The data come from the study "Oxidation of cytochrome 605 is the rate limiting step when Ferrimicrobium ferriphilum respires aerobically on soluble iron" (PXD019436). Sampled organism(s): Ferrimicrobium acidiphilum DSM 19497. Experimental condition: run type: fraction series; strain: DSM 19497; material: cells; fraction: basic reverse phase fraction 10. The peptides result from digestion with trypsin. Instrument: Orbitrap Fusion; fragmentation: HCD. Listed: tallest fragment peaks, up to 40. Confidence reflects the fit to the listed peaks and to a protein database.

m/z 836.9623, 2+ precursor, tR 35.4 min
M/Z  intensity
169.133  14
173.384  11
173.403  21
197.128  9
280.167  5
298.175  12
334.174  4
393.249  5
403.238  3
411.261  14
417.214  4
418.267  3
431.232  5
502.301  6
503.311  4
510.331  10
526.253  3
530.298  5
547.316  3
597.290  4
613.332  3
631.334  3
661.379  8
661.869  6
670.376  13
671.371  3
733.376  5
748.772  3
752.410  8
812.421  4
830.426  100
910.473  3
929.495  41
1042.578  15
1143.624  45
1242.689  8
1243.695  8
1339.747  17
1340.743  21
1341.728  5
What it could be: {"LGYPVTIVPGEELASK": "99%"}
Theoretical neutral mass: 1671.9083 Da
Precursor mass error: +1.0 ppm
Backbone bonds with an ion: 9 of 15
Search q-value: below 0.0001
Protein match: 2-C-methyl-D-erythritol 2,4-cyclodiphosphate synthase (ispDF, A0A0D8FUN2)
Precursor neutral mass: 1671.910 Da
Termini: one end was not made by the enzyme
Residues the ladder does not order: L1-Y3, G10-E11, L13-K16
Fragment ions: y8 at 830.426, y11 at 1143.624, y9 at 929.495, y13 13C at 1340.743, y13 at 1339.747, y10 at 1042.578, internal-PVTI at 411.261, internal-PV-28 at 169.133, y13(2+) at 670.376, internal-PVT at 298.175, internal-PVTIV at 510.331, internal-PV at 197.128, y13-18(2+) at 661.379, y12 13C at 1243.695, y12 at 1242.689, a5 at 502.301, y13-17(2+) at 661.869, b4 at 431.232, internal-PVT-18 at 280.167, b5 at 530.298, y7 at 733.376, internal-PGEELA at 597.290, b3 at 334.174, internal-GYPV at 417.214, y8-18 at 812.421, y4 at 418.267, y5 at 547.316, b6-18 at 613.332, internal-PGEEL at 526.253